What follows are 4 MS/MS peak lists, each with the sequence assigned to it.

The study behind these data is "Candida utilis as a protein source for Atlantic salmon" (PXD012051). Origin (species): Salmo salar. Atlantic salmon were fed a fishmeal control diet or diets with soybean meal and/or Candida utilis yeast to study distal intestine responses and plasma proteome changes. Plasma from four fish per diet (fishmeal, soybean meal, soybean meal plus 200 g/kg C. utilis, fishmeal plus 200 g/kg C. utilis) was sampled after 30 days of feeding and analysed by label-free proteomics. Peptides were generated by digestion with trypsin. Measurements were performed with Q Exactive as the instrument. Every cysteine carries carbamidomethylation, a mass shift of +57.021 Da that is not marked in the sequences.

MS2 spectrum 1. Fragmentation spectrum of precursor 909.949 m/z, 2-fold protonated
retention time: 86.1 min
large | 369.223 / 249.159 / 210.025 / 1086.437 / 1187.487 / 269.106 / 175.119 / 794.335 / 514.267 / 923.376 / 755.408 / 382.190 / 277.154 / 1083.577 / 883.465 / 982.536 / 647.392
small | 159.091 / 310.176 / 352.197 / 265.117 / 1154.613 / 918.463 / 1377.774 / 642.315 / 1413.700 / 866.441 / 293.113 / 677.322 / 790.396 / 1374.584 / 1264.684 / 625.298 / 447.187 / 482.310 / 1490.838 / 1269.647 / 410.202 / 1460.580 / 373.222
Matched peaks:
249.159 a2+
514.267 y4+
755.408 y6+
277.154 b2+
1083.577 y9+
883.465 y7+
982.536 y8+
310.176 y2+
1154.613 y10+
1413.700 y13+
866.441 y7-NH3+
625.298 y5-NH3+
1269.647 y11+
Candidates:
#1 IYEGSDATVQLQGFYK - secure

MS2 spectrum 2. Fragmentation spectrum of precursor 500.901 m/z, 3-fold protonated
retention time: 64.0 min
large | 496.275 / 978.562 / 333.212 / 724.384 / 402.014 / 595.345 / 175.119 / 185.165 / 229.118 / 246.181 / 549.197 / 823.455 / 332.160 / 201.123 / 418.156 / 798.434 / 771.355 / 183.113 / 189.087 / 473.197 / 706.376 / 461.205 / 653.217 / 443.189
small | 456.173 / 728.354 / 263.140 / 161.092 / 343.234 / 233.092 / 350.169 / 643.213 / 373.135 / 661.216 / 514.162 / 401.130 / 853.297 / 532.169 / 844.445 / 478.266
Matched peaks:
496.275 y4+
333.212 y3+
724.384 y6+
595.345 y5+
229.118 internal EV
246.181 y2+
549.197 b5+
823.455 y7+
332.160 internal VYS-H2O
201.123 internal EV-CO
418.156 b4+
189.087 b2+
706.376 y6-H2O+
263.140 internal VY
161.092 a2+
350.169 internal VYS
661.216 b6-NH3+
401.130 b4-NH3+
532.169 b5-NH3+
478.266 y4-H2O+
Candidates:
#1 STDNMEVEVYSVK - secure

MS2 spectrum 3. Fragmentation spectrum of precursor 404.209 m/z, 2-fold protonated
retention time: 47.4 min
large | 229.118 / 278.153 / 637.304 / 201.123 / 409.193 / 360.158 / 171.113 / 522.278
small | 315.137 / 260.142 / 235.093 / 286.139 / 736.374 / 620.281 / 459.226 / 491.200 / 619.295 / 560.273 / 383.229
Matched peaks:
229.118 internal DI
278.153 y2+
637.304 y5+
201.123 internal DI-CO
409.193 y3+
360.158 internal DIM
171.113 b2+
522.278 y4+
260.142 y2-H2O+
286.139 b3+
736.374 y6+
620.281 y5-NH3+
459.226 internal VDIM
491.200 internal DIMM
619.295 y5-H2O+
Candidates:
#1 AVDIMMK - secure

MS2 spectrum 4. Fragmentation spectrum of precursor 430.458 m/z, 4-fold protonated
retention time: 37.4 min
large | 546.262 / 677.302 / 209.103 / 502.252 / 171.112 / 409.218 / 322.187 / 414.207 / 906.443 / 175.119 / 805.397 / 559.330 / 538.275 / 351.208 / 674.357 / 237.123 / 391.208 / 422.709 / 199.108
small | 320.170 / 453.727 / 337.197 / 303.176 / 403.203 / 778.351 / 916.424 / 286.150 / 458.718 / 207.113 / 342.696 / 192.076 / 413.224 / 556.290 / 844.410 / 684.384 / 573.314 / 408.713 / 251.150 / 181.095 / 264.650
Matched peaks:
209.103 b2+
502.252 y8++
171.112 internal PT-CO
409.218 b4+
322.187 b3+
906.443 y7+
805.397 y6+
559.330 y4+
538.275 b5-H2O+
674.357 y5+
391.208 b4-H2O+
199.108 internal PT
453.727 y7++
403.203 y6++
413.224 internal QQR
556.290 b5+
251.150 internal HI
Candidates:
#1 AHISFCPTMDQQRK - probable